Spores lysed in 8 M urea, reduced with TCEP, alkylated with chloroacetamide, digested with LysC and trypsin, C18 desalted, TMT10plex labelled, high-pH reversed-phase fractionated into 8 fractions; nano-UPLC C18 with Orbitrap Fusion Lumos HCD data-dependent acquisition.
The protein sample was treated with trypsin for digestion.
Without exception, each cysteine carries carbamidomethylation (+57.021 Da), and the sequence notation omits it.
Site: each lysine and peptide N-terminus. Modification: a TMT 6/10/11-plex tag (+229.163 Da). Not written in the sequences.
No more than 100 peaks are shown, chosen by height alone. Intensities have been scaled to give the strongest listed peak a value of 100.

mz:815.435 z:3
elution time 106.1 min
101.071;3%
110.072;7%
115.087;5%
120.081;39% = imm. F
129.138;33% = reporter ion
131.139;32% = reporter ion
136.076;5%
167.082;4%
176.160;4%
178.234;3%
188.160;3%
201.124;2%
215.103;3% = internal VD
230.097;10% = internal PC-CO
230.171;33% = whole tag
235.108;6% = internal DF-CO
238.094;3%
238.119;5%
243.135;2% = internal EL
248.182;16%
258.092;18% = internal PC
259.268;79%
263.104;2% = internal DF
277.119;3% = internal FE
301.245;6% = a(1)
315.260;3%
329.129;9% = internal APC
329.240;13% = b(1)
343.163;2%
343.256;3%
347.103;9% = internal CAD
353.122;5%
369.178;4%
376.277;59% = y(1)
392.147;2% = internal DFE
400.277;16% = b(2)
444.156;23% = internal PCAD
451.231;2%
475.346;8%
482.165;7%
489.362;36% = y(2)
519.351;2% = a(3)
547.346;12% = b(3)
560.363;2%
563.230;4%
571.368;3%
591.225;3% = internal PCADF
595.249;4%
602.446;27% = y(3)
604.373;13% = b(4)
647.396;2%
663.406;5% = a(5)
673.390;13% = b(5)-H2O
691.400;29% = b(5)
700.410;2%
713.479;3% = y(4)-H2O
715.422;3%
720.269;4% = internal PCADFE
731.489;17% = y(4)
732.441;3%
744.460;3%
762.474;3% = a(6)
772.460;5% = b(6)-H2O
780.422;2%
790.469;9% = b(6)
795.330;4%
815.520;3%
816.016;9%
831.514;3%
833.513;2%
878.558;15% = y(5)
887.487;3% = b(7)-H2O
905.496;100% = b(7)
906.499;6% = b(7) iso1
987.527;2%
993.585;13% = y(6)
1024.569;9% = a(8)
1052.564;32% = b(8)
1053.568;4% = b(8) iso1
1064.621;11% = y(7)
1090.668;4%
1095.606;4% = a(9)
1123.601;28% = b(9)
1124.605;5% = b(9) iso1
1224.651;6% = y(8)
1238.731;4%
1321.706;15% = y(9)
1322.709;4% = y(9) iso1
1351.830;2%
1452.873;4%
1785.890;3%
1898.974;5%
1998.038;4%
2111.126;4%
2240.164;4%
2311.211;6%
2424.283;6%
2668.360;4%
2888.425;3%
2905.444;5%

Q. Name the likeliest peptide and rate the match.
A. VAFGSVDFAPCADFELLK
ID confidence: secure